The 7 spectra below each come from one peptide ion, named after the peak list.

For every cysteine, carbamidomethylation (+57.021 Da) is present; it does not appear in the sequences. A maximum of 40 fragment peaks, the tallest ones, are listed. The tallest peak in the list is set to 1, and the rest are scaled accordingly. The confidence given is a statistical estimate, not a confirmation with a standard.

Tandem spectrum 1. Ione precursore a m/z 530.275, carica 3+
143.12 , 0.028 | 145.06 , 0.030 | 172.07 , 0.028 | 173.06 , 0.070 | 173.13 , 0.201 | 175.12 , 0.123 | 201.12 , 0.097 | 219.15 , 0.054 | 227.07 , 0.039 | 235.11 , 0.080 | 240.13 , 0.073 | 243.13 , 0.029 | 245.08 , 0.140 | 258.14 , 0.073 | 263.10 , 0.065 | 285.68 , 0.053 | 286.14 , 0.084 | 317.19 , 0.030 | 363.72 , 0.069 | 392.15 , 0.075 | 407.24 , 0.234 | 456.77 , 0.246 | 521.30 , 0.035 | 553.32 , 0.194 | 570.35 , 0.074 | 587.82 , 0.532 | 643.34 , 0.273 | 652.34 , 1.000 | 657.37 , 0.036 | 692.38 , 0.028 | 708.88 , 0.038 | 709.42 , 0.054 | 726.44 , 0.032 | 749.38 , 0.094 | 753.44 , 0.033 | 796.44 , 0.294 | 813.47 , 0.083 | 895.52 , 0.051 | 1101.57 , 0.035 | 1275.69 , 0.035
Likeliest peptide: DGIEDFVSGVPRAAR, 99%
Labelled peaks:
143.12 , 0.028 none | 145.06 , 0.030 a2 | 172.07 , 0.028 none | 173.06 , 0.070 b2 | 173.13 , 0.201 none | 175.12 , 0.123 y1 | 201.12 , 0.097 none | 219.15 , 0.054 none | 227.07 , 0.039 int ED-H2O | 235.11 , 0.080 int DF-CO | 240.13 , 0.073 none | 243.13 , 0.029 int IE | 245.08 , 0.140 int ED | 258.14 , 0.073 a3 | 263.10 , 0.065 int DF | 285.68 , 0.053 y5 2+ | 286.14 , 0.084 b3 | 317.19 , 0.030 y3 | 363.72 , 0.069 y7 2+ | 392.15 , 0.075 int EDF | 407.24 , 0.234 y8 2+ | 456.77 , 0.246 y9 2+ | 521.30 , 0.035 y10-H2O 2+ | 553.32 , 0.194 y5-NH3 | 570.35 , 0.074 y5 | 587.82 , 0.532 y11 2+ | 643.34 , 0.273 y12-H2O 2+ | 652.34 , 1.000 y12 2+ | 657.37 , 0.036 none | 692.38 , 0.028 none | 708.88 , 0.038 y13 2+ | 709.42 , 0.054 none | 726.44 , 0.032 y7 | 749.38 , 0.094 none | 753.44 , 0.033 none | 796.44 , 0.294 y8-NH3 | 813.47 , 0.083 y8 | 895.52 , 0.051 y9-NH3 | 1101.57 , 0.035 none | 1275.69 , 0.035 none

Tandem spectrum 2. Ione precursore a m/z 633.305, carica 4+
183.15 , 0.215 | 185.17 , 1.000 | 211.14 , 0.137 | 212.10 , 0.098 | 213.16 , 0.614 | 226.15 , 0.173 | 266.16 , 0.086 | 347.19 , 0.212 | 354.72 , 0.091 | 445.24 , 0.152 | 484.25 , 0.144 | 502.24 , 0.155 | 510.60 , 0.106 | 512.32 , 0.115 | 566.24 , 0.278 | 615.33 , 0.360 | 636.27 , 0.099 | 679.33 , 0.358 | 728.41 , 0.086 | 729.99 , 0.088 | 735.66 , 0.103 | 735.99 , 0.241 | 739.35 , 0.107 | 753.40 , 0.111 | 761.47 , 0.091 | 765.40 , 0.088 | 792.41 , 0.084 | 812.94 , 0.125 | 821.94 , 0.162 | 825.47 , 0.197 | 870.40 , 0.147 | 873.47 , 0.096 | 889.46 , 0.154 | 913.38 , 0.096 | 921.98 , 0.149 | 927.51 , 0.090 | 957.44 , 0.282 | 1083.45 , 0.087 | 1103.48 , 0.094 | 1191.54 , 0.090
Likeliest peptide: IVLPNATHDYNTSFSNSNAHKAE, 90%
Labelled peaks:
183.15 , 0.215 none | 185.17 , 1.000 a2 | 211.14 , 0.137 none | 212.10 , 0.098 none | 213.16 , 0.614 b2 | 226.15 , 0.173 none | 266.16 , 0.086 none | 347.19 , 0.212 y3 | 354.72 , 0.091 none | 445.24 , 0.152 none | 484.25 , 0.144 y4 | 502.24 , 0.155 none | 510.60 , 0.106 none | 512.32 , 0.115 none | 566.24 , 0.278 none | 615.33 , 0.360 none | 636.27 , 0.099 int PNATHD | 679.33 , 0.358 none | 728.41 , 0.086 none | 729.99 , 0.088 none | 735.66 , 0.103 y20 3+ | 735.99 , 0.241 y20 3+ isotope | 739.35 , 0.107 none | 753.40 , 0.111 none | 761.47 , 0.091 none | 765.40 , 0.088 none | 792.41 , 0.084 none | 812.94 , 0.125 none | 821.94 , 0.162 none | 825.47 , 0.197 none | 870.40 , 0.147 y8 | 873.47 , 0.096 none | 889.46 , 0.154 none | 913.38 , 0.096 none | 921.98 , 0.149 none | 927.51 , 0.090 none | 957.44 , 0.282 y9 | 1083.45 , 0.087 none | 1103.48 , 0.094 none | 1191.54 , 0.090 y11

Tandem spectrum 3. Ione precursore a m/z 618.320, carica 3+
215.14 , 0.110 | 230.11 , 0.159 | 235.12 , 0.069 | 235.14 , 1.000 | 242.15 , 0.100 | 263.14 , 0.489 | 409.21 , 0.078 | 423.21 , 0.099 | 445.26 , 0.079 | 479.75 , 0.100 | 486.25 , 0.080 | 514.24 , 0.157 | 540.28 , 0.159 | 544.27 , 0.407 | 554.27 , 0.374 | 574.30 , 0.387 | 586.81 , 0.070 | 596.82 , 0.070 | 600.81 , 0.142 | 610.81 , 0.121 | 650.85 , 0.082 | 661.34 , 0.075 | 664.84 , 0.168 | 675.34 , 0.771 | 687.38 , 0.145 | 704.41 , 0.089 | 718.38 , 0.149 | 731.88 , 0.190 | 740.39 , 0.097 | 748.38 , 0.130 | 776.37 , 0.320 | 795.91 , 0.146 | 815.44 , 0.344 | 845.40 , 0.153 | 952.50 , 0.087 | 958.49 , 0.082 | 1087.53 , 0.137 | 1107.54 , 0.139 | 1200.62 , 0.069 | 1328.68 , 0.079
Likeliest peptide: YVTQFHPPHIEIQML, 99%
Labelled peaks:
215.14 , 0.110 none | 230.11 , 0.159 int TQ | 235.12 , 0.069 int HP | 235.14 , 1.000 a2 | 242.15 , 0.100 int IQ | 263.14 , 0.489 b2 | 409.21 , 0.078 none | 423.21 , 0.099 none | 445.26 , 0.079 int PPHI | 479.75 , 0.100 none | 486.25 , 0.080 none | 514.24 , 0.157 int TQFH | 540.28 , 0.159 none | 544.27 , 0.407 none | 554.27 , 0.374 b9 2+ | 574.30 , 0.387 int PPHIE | 586.81 , 0.070 none | 596.82 , 0.070 none | 600.81 , 0.142 none | 610.81 , 0.121 b10 2+ | 650.85 , 0.082 none | 661.34 , 0.075 none | 664.84 , 0.168 none | 675.34 , 0.771 b11 2+ | 687.38 , 0.145 int PPHIEI | 704.41 , 0.089 none | 718.38 , 0.149 int PHIEIQ | 731.88 , 0.190 b12 2+ | 740.39 , 0.097 none | 748.38 , 0.130 a6 | 776.37 , 0.320 b6 | 795.91 , 0.146 b13 2+ | 815.44 , 0.344 none | 845.40 , 0.153 none | 952.50 , 0.087 none | 958.49 , 0.082 none | 1087.53 , 0.137 none | 1107.54 , 0.139 b9 | 1200.62 , 0.069 none | 1328.68 , 0.079 none

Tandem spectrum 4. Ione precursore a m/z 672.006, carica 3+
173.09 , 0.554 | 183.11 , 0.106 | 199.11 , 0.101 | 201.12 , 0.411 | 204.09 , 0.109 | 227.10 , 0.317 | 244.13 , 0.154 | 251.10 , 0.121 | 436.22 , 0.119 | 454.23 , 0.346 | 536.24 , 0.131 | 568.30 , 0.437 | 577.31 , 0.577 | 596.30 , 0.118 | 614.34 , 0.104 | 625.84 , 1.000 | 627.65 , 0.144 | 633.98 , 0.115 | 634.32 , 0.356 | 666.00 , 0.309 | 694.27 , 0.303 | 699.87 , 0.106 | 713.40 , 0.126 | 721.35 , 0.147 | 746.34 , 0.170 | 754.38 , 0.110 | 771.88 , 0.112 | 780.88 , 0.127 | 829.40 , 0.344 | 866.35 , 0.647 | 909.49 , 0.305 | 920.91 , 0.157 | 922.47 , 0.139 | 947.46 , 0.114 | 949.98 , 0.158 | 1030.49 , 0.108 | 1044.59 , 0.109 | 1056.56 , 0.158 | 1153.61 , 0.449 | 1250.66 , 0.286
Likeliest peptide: EVKDYEPPFGSKVREHP, 90%
Labelled peaks:
173.09 , 0.554 none | 183.11 , 0.106 none | 199.11 , 0.101 int EP-CO | 201.12 , 0.411 a2 | 204.09 , 0.109 none | 227.10 , 0.317 int EP | 244.13 , 0.154 int KD | 251.10 , 0.121 none | 436.22 , 0.119 none | 454.23 , 0.346 b4-H2O | 536.24 , 0.131 int KDYE | 568.30 , 0.437 y10-H2O 2+ | 577.31 , 0.577 y10 2+ | 596.30 , 0.118 none | 614.34 , 0.104 none | 625.84 , 1.000 y11 2+ | 627.65 , 0.144 none | 633.98 , 0.115 none | 634.32 , 0.356 none | 666.00 , 0.309 precursor-H2O 3+ | 694.27 , 0.303 none | 699.87 , 0.106 none | 713.40 , 0.126 none | 721.35 , 0.147 none | 746.34 , 0.170 b6-H2O | 754.38 , 0.110 none | 771.88 , 0.112 none | 780.88 , 0.127 none | 829.40 , 0.344 y14 2+ | 866.35 , 0.647 none | 909.49 , 0.305 y8 | 920.91 , 0.157 none | 922.47 , 0.139 none | 947.46 , 0.114 none | 949.98 , 0.158 b16 2+ | 1030.49 , 0.108 none | 1044.59 , 0.109 none | 1056.56 , 0.158 y9 | 1153.61 , 0.449 y10 | 1250.66 , 0.286 y11

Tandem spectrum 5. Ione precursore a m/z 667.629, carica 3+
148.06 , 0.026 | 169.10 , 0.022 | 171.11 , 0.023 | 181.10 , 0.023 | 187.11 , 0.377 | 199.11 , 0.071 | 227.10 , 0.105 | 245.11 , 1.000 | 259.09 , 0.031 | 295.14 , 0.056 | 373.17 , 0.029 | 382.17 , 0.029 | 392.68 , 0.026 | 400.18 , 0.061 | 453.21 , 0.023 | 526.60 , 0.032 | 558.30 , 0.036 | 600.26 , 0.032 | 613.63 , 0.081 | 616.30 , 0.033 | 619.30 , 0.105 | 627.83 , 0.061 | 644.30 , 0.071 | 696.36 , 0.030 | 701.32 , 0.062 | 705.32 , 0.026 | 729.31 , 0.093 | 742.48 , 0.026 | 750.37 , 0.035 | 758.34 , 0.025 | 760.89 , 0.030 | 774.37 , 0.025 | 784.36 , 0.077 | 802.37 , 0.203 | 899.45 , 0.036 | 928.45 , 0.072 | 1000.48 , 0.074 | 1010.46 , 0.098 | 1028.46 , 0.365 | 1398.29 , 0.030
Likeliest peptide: EDSRGVGTPEPTNSAEEPE, 90%
Labelled peaks:
148.06 , 0.026 y1 | 169.10 , 0.022 none | 171.11 , 0.023 int TP-CO | 181.10 , 0.023 int TP-H2O | 187.11 , 0.377 none | 199.11 , 0.071 int TP | 227.10 , 0.105 y2-H2O | 245.11 , 1.000 y2 | 259.09 , 0.031 int EE | 295.14 , 0.056 none | 373.17 , 0.029 none | 382.17 , 0.029 none | 392.68 , 0.026 b8-H2O 2+ | 400.18 , 0.061 int PTNS | 453.21 , 0.023 none | 526.60 , 0.032 none | 558.30 , 0.036 none | 600.26 , 0.032 int PTNSAE | 613.63 , 0.081 none | 616.30 , 0.033 a6 | 619.30 , 0.105 none | 627.83 , 0.061 none | 644.30 , 0.071 b6 | 696.36 , 0.030 none | 701.32 , 0.062 b7 | 705.32 , 0.026 b14-H2O 2+ | 729.31 , 0.093 none | 742.48 , 0.026 none | 750.37 , 0.035 none | 758.34 , 0.025 none | 760.89 , 0.030 none | 774.37 , 0.025 a8 | 784.36 , 0.077 b8-H2O | 802.37 , 0.203 b8 | 899.45 , 0.036 none | 928.45 , 0.072 none | 1000.48 , 0.074 a10 | 1010.46 , 0.098 b10-H2O | 1028.46 , 0.365 b10 | 1398.29 , 0.030 none

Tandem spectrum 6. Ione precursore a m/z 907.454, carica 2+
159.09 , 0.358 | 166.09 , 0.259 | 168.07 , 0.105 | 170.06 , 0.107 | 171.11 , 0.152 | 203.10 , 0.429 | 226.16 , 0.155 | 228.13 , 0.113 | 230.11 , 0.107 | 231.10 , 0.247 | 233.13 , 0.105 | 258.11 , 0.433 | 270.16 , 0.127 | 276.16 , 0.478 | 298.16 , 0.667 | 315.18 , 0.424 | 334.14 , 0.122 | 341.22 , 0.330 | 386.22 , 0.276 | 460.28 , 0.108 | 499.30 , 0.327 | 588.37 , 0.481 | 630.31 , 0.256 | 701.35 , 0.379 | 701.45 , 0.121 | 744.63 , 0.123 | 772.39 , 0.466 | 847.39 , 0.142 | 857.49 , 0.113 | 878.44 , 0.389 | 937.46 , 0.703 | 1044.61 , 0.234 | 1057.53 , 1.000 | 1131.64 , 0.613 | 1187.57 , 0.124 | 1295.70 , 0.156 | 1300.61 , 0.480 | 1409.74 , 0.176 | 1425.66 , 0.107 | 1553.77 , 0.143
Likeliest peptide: AGEFDYSGSQAIKALKE, 99%
Labelled peaks:
159.09 , 0.358 none | 166.09 , 0.259 none | 168.07 , 0.105 none | 170.06 , 0.107 none | 171.11 , 0.152 none | 203.10 , 0.429 none | 226.16 , 0.155 none | 228.13 , 0.113 none | 230.11 , 0.107 a3 | 231.10 , 0.247 none | 233.13 , 0.105 none | 258.11 , 0.433 b3 | 270.16 , 0.127 none | 276.16 , 0.478 y2 | 298.16 , 0.667 none | 315.18 , 0.424 none | 334.14 , 0.122 int GEF | 341.22 , 0.330 none | 386.22 , 0.276 none | 460.28 , 0.108 y4 | 499.30 , 0.327 none | 588.37 , 0.481 y5 | 630.31 , 0.256 none | 701.35 , 0.379 none | 701.45 , 0.121 y6 | 744.63 , 0.123 none | 772.39 , 0.466 none | 847.39 , 0.142 none | 857.49 , 0.113 none | 878.44 , 0.389 none | 937.46 , 0.703 none | 1044.61 , 0.234 y10 | 1057.53 , 1.000 none | 1131.64 , 0.613 y11 | 1187.57 , 0.124 none | 1295.70 , 0.156 none | 1300.61 , 0.480 none | 1409.74 , 0.176 y13 | 1425.66 , 0.107 b14 | 1553.77 , 0.143 none

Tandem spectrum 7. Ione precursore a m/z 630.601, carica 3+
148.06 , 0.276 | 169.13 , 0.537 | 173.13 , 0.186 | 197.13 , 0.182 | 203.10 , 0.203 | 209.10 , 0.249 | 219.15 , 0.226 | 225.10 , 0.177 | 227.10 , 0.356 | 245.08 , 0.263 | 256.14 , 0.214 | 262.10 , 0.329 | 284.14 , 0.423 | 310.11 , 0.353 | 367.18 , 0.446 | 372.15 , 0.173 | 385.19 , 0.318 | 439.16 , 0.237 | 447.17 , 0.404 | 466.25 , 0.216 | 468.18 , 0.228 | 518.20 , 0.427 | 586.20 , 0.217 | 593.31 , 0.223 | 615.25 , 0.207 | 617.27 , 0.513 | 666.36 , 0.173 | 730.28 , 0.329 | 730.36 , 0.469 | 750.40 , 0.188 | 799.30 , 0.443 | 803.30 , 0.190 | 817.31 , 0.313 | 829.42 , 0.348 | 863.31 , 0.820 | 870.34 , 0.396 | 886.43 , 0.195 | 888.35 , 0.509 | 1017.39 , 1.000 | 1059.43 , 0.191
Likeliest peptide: GGDTHFDSAEPWTVQNE, 99%
Labelled peaks:
148.06 , 0.276 y1 | 169.13 , 0.537 none | 173.13 , 0.186 none | 197.13 , 0.182 none | 203.10 , 0.203 none | 209.10 , 0.249 none | 219.15 , 0.226 none | 225.10 , 0.177 none | 227.10 , 0.356 none | 245.08 , 0.263 y2-NH3 | 256.14 , 0.214 none | 262.10 , 0.329 y2 | 284.14 , 0.423 none | 310.11 , 0.353 none | 367.18 , 0.446 int PWT-H2O | 372.15 , 0.173 y3-H2O | 385.19 , 0.318 int PWT | 439.16 , 0.237 none | 447.17 , 0.404 none | 466.25 , 0.216 none | 468.18 , 0.228 b5 | 518.20 , 0.427 none | 586.20 , 0.217 none | 593.31 , 0.223 none | 615.25 , 0.207 b6 | 617.27 , 0.513 none | 666.36 , 0.173 none | 730.28 , 0.329 b7 | 730.36 , 0.469 none | 750.40 , 0.188 none | 799.30 , 0.443 b8-H2O | 803.30 , 0.190 none | 817.31 , 0.313 b8 | 829.42 , 0.348 none | 863.31 , 0.820 none | 870.34 , 0.396 b9-H2O | 886.43 , 0.195 none | 888.35 , 0.509 b9 | 1017.39 , 1.000 b10 | 1059.43 , 0.191 none

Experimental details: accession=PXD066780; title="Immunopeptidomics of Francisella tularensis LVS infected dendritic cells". The study identifies MHC class II peptides from Francisella tularensis presented by mouse bone marrow-derived dendritic cells infected with the LVS strain or its dsbA deletion mutant, with lipopolysaccharide-stimulated uninfected cells as controls. It also compares the proteomes of in vitro cultured LVS and LVS dsbA mutant bacteria by label-free quantitation. Data were acquired on peptides that had not been treated with a protease. These spectra were measured on Q Exactive.